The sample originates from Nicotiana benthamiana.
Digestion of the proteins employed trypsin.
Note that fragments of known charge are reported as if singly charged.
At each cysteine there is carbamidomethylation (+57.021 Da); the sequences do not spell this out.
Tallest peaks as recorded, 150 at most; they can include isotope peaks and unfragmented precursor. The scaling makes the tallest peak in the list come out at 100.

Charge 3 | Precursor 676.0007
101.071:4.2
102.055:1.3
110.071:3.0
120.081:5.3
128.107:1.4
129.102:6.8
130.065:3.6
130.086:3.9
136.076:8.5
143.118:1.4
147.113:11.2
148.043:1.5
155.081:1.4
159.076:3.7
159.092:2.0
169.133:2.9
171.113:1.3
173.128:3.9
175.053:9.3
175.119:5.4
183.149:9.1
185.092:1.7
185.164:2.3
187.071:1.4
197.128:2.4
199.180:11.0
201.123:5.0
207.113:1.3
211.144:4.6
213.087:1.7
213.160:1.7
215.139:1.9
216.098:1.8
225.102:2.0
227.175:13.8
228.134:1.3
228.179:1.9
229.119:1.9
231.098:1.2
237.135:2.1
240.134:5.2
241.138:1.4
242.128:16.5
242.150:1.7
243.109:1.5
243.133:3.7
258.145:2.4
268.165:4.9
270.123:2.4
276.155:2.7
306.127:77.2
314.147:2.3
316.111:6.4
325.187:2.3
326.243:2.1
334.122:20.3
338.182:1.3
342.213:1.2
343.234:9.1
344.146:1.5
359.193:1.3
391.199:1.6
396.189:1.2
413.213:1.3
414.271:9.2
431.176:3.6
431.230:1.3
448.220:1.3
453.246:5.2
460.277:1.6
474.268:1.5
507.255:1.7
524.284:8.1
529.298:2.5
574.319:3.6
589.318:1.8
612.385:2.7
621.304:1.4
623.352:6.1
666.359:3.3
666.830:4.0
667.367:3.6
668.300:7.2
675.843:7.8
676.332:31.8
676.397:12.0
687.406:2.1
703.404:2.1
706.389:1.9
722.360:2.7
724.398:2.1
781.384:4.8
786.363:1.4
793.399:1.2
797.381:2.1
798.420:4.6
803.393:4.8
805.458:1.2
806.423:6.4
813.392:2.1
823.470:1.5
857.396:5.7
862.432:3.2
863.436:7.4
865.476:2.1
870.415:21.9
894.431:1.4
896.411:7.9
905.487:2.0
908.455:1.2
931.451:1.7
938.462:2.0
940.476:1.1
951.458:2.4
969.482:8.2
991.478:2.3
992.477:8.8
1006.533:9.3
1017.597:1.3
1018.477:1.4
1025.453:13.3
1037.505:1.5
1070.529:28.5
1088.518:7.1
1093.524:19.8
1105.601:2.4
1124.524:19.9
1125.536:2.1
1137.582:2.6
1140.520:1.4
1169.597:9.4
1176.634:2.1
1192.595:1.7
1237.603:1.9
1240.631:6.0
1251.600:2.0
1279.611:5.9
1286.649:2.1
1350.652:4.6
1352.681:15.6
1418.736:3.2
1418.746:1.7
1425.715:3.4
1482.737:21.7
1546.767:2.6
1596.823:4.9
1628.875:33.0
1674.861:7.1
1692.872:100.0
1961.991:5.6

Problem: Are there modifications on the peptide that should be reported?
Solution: Yes (oxidation on M1 and oxidation on M13).

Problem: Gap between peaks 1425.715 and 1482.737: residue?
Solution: Difference 57.022, in line with glycine (G) (residue mass 57.021).

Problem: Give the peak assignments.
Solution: 1692.872 -> y17, 306.127 -> a2, 1628.875 -> y17-CH4SO, 1070.529 -> y10, 870.415 -> y8, 1482.737 -> y15, 334.122 -> b2, 147.113 -> y1, 1169.597 -> y11, 1006.533 -> y10-CH4SO, 414.271 -> y4, 343.234 -> y3, 183.149 -> int(PL-CO), 969.482 -> y9, 524.284 -> int(PLGGQA), 1674.861 -> y17-H2O, 129.102 -> y1-H2O, 316.111 -> b2-H2O, 1240.631 -> y12, 857.396 -> b8, 453.246 -> int(PLGGQ), 240.134 -> int(TVG-H2O), 201.123 -> int(VT), 268.165 -> int(PLG), 798.420 -> y16^2, 211.144 -> int(PL), 101.071 -> imm(Q), 173.128 -> int(VT-CO), 130.086 -> y1-NH3, 159.076 -> int(DA-CO), 431.176 -> b3, 1425.715 -> y14, 666.359 -> y6, 1418.736 -> y15-CH4SO, 110.071 -> imm(H), 169.133 -> int(PV-CO), 722.360 -> b7-CH4SO, 529.298 -> y5, 258.145 -> int(TVG), 197.128 -> int(PV), 1105.601 -> y11-CH4SO, 270.123 -> b2-CH4SO, 314.147 -> int(GGQA), 325.187 -> int(PLGG), 1176.634 -> y12-CH4SO, 813.392 -> y7, 905.487 -> y9-CH4SO, 938.462 -> b9-H2O, 159.092 -> imm(W), 243.109 -> int(GGQ), 786.363 -> b7, 143.118 -> int(LG-CO), 241.138 -> int(TVG-H2O) 13C, 187.071 -> int(DA), 171.113 -> int(LG), 228.134 -> int(LGG), 793.399 -> b8-CH4SO

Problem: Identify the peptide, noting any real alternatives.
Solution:
* M(ox)WPLGGQAVTVGM(ox)HDAPVK [0.99]

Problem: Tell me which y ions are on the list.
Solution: y1, y3, y4, y5, y6, y7, y8, y9, y10, y11, y12, y14, y15, y16 and y17.

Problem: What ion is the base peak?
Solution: At m/z 1692.872: y17, corresponding to the last 17 residues (PLGGQAVTVGMHDAPVK), charge 1+.

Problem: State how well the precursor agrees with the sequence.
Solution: The m/z calculates to 676.0010, so the error is -0.5 ppm.